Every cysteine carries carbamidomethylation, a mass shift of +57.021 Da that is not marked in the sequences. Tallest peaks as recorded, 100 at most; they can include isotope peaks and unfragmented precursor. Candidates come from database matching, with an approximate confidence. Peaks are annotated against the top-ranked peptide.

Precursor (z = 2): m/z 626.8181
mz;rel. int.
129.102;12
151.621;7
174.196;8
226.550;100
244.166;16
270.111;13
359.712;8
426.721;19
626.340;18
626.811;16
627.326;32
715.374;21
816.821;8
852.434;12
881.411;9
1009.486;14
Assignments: 129.102 y1-H2O, 244.166 y2, 270.111 b3-H2O, 426.721 y7^2+, 715.374 y6, 852.434 y7, 881.411 b8
Suggested sequence: (ac)-SASLHTQNQPK (very likely)
Monoisotopic mass: 1251.6208 Da | Mass error: +0.7 ppm | Share of listed intensity explained: 32% | Bonds covered: 4 of 10 | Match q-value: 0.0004 | Order not fixed by the main ion series: S1-L4, T6-N8, P10-K11

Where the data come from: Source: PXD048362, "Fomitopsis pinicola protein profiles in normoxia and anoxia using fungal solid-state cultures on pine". Sampled organism(s): Fomitopsis pinicola. Cleavage enzyme: trypsin. Acquisition was done on Orbitrap Exploris 480.